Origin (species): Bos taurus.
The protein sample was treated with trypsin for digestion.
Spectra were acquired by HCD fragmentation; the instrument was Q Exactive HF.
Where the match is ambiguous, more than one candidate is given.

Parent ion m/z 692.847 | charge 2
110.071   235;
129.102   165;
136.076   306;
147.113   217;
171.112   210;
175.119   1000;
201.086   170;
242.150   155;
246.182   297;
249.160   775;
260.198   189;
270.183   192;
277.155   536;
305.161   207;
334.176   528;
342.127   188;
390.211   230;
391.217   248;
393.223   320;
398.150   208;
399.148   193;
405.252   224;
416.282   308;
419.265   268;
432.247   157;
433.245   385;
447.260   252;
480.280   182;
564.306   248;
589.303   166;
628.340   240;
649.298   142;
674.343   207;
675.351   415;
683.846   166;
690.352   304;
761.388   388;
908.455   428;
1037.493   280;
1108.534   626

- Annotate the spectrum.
  147.113 y1, 589.303 y5, 690.352 y6, 761.388 y7, 908.455 y8, 1037.493 y9, 1108.534 y10, 277.155 b2, 129.102 y1-H2O, 249.160 a2, 136.076 Imm-Y

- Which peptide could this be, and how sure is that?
  YLAEFATGNDRK
Match confidence: 99%

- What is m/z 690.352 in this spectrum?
  Ion: y6. m/z: 690.352. Corresponds to the last 6 residues (TGNDRK), charge 1+.

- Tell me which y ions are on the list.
  y1, y5, y6, y7, y8, y9 and y10.

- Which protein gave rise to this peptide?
  14-3-3 protein epsilon (YWHAE, P62261), residues 131 to 142.

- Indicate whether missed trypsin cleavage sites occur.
  1, C-terminal to R11.